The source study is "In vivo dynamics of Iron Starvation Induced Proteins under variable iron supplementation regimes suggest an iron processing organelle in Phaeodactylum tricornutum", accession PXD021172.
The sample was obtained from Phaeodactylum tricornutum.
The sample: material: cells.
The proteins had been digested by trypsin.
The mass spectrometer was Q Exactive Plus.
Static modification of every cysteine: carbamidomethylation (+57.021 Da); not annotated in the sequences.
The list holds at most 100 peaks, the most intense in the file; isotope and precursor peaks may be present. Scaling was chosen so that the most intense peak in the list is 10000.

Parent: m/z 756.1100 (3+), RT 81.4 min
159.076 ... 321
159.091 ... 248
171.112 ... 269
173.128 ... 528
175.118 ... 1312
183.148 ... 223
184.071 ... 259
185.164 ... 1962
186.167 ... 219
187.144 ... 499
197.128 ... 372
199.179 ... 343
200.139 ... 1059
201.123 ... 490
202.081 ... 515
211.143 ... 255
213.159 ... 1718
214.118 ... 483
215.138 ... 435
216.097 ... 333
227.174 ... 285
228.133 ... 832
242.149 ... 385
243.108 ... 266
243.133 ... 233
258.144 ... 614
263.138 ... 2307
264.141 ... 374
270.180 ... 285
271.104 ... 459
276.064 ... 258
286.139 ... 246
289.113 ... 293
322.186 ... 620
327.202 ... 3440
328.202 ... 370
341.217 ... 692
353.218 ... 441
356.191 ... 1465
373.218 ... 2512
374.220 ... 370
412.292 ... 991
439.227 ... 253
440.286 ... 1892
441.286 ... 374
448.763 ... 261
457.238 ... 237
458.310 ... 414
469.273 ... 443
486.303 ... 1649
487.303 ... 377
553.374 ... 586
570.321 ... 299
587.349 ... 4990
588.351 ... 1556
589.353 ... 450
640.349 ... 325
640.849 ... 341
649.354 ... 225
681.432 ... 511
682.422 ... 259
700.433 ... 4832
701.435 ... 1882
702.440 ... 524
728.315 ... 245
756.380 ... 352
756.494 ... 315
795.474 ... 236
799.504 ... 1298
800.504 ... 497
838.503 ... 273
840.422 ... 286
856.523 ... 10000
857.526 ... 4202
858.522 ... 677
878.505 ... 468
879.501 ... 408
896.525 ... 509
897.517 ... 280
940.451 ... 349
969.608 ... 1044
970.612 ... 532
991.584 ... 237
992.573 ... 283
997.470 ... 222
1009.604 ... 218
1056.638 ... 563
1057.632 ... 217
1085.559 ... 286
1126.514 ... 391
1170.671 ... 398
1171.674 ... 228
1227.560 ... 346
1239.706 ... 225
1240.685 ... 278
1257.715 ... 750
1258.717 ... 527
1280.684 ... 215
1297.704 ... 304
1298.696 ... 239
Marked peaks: 171.112 internal IG; 173.128 internal LS-CO; 175.118 y1+; 183.148 internal LP-CO; 184.071 internal SN-H2O; 185.164 a2+; 186.167 a2+ 13C; 187.144 internal TL-CO; 197.128 internal TL-H2O; 199.179 internal IL-CO; 200.139 internal NI-CO; 201.123 internal LS; 202.081 internal SN; 211.143 internal LP; 213.159 b2+; 214.118 internal VN; 215.138 internal TL; 216.097 internal NT; 227.174 internal IL; 228.133 internal NI; 242.149 internal LQ; 243.108 internal QN; 258.144 internal SIG; 270.180 internal IGV; 271.104 internal SNS-H2O; 289.113 internal SNS; 327.202 b3+; 328.202 b3+ 13C; 341.217 internal NIL; 356.191 y3-NH3+; 373.218 y3+; 374.220 y3+ 13C; 412.292 a4+; 440.286 b4+; 441.286 b4+ 13C; 457.238 internal LQNT; 469.273 y4-NH3+; 486.303 y4+; 487.303 y4+ 13C; 553.374 b5+; 570.321 y5-NH3+; 587.349 y5+; 588.351 y5+ 13C; 589.353 y5+ 13C2; 681.432 b6+; 682.422 y6-H2O+; 700.433 y6+; 701.435 y6+ 13C; 702.440 y6+ 13C2; 795.474 b7+; 799.504 y7+; 800.504 y7+ 13C; 856.523 y8+; 857.526 y8+ 13C; 858.522 y8+ 13C2; 878.505 b8-H2O+; 879.501 b8-H2O+ 13C; 896.525 b8+; 969.608 y9+; 970.612 y9+ 13C; 991.584 b9-H2O+; 992.573 b9-NH3+; 1009.604 b9+; 1056.638 y10+; 1057.632 y10+ 13C; 1170.671 y11+; 1171.674 y11+ 13C; 1239.706 y12-H2O+; 1240.685 y12-NH3+; 1257.715 y12+; 1258.717 y12+ 13C; 1280.684 b12-NH3+; 1297.704 b12+; 1298.696 b12+ 13C
Ranked matches:
1. IVNILQNTLSNSIGVITLPTR: 99%
Molecular formula: C100H176N28O31; Bond coverage: 18 of 20; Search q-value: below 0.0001; Taxon: Phaeodactylum tricornutum